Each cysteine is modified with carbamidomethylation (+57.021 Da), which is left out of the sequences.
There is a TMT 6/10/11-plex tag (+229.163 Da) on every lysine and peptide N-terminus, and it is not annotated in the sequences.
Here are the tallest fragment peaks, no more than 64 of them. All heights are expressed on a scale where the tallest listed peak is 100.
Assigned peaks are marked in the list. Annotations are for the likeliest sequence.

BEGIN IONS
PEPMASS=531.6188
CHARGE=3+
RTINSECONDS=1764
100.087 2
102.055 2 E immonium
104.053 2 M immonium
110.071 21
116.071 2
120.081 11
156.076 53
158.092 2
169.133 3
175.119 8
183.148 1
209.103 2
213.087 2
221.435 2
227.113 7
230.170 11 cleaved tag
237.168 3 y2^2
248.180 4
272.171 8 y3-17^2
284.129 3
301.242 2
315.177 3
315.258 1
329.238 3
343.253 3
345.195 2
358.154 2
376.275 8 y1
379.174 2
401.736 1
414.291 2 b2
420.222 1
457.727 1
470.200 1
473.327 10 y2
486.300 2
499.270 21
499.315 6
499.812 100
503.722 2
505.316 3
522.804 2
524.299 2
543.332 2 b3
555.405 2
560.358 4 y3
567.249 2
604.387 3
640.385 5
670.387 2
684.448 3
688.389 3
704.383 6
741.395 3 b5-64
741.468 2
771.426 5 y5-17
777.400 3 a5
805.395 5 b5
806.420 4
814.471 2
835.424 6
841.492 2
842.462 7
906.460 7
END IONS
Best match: ALEM(ox)DPMSPK (confidence 90%)
Matched intensity: 17%
Cleavages seen: 6 of 9
Observed mass: 1591.835 Da

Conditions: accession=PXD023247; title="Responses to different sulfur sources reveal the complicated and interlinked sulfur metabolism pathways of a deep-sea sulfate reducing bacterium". The sample is from Oceanidesulfovibrio marinus. A sulfate-reducing bacterium isolated from deep-sea cold seep sediment was grown in sulfate-reducing medium with different added sulfur sources (sulfate, thiosulfate, sulfite, sulfide) or incubated in situ at a cold seep versus the laboratory, and its proteome was compared by TMT-labelled quantitative proteomics. The runs are high-pH reverse-phase fractions of a pooled TMT-labelled peptide mixture. The enzyme used for digestion was trypsin. Fragmentation was carried out by HCD, with Q Exactive Plus as the instrument.